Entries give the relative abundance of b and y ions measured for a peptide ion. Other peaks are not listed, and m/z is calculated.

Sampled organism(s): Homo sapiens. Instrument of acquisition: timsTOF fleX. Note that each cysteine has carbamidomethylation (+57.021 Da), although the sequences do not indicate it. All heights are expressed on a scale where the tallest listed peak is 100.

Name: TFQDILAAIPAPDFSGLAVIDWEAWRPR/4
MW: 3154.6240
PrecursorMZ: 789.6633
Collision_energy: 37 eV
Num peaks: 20
377.182 33 b3
428.273 61 y3
492.209 78 b4
605.293 58 b5
664.349 32 y10++
699.867 73 y11++
718.377 55 b6
784.920 64 y13++
789.414 39 b7
828.436 8 y14++
860.451 100 b8
901.970 39 y15++
959.484 37 y16++
973.535 35 b9
1000.511 20 y7
1008.010 58 y17++
1043.529 20 y18++
1092.055 72 y19++
1141.625 44 b11
1148.597 42 y20++

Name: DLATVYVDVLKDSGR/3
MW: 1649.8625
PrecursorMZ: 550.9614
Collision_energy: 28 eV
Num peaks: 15
229.118 68 b2
300.155 50 b3
319.172 48 y3
434.199 50 y4
494.775 50 y9++
562.294 69 y5
576.306 92 y10++
625.841 100 y11++
663.335 57 b6
675.378 47 y6
676.364 74 y12++
711.883 64 y13++
889.474 41 y8
988.542 17 y9
1151.605 38 y10

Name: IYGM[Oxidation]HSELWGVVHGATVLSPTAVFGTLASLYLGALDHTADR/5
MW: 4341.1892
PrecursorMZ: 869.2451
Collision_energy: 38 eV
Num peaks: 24
599.290 19 y5
616.307 23 y11++
618.270 18 b5
716.365 8 y13++
751.884 100 y14++
808.426 16 y15++
827.396 27 b15++
834.345 14 b7
858.949 24 y16++
877.920 17 b16++
887.460 23 y17++
898.438 4 y8
927.454 21 b17++
955.459 14 y9
960.994 17 y18++
983.996 19 b18++
1010.529 26 y19++
1027.512 15 b19++
1126.562 18 b21++
1162.081 15 b22++
1188.613 22 y23++
1211.615 18 b23++
1289.598 17 b11
1364.184 19 b26++

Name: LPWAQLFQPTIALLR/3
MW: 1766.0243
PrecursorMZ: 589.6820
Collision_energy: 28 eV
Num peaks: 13
392.258 45 y7++
397.223 46 b3
401.287 20 y3
472.324 44 y4
585.408 65 y5
596.319 39 b5
686.456 46 y6
709.403 58 b6
783.509 100 y7
856.472 35 b7
911.567 44 y8
984.530 36 b8
1182.631 14 b10

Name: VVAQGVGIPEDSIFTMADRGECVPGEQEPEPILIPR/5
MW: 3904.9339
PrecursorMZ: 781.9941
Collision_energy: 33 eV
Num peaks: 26
272.172 27 y2
354.742 57 y6++
385.256 25 y3
398.240 10 b4
455.261 14 b5
467.790 45 y8++
498.340 32 y4
554.330 39 b6
596.340 21 y10++
611.351 7 b7
611.424 29 y5
708.477 90 y6
724.435 100 b8
737.899 95 y13++
787.433 37 y14++
837.519 5 y7
934.572 90 y8
994.001 30 b19++
1063.615 5 y9
1065.557 42 b11
1152.589 10 b12
1167.049 44 b22++
1191.673 15 y10
1216.583 35 b23++
1265.674 5 b13
1358.141 45 b26++

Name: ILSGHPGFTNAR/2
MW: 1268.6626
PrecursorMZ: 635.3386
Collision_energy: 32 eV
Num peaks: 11
508.288 74 b5
608.315 31 y5
662.362 24 b7
665.337 23 y6
762.389 100 y7
809.430 45 b8
899.448 20 y8
910.478 43 b9
956.470 17 y9
1024.521 45 b10
1043.502 16 y10

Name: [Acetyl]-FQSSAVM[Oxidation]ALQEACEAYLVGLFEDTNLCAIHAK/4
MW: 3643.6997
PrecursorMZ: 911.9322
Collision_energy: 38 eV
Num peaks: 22
405.177 60 b3
468.293 27 y4
571.785 78 y10++
709.840 49 y12++
766.382 51 y13++
794.893 57 y14++
809.350 56 b7
844.427 49 y15++
880.387 51 b8
900.969 51 y16++
982.501 29 y17++
993.471 34 b9
1018.020 6 y18++
1027.535 17 y9
1082.541 100 y19++
1142.562 27 y10
1162.556 52 y20++
1198.075 38 y21++
1250.572 37 b11
1262.596 47 y22++
1326.625 39 y23++
1418.686 26 y25++